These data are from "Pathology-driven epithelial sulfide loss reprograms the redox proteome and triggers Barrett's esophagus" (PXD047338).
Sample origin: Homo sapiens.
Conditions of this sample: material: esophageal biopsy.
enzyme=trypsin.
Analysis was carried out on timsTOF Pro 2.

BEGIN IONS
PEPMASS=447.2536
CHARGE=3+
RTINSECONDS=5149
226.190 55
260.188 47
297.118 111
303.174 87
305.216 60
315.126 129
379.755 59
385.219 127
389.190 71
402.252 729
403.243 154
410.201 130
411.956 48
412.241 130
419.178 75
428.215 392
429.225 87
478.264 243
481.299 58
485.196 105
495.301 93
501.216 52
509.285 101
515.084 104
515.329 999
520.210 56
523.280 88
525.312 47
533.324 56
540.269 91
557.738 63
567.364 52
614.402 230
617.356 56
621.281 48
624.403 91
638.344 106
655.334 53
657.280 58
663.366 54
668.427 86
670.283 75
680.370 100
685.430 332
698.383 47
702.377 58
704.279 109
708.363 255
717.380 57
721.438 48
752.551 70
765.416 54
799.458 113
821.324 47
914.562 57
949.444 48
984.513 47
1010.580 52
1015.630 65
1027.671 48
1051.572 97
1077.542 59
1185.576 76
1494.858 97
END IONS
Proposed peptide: EANLLNAVIVQR (highly likely, 90%)
PTMs: none | Chemical formula: C58H102N18O18 | Monoisotopic mass: 1338.7619 Da | Intensity explained: 49% | Backbone bonds with an ion: 7 of 11 | Residues whose order the peaks leave open: E1-N3, L5-N6, Q11-R12
Fragment ions:
mz,ion
515.329,y4
402.252,y3
428.215,b4
685.430,y6
708.363,b7-H2O
614.402,y5
410.201,b4-H2O
315.126,b3
385.219,y3-NH3
297.118,b3-H2O
523.280,b5-H2O
303.174,y2
655.334,b6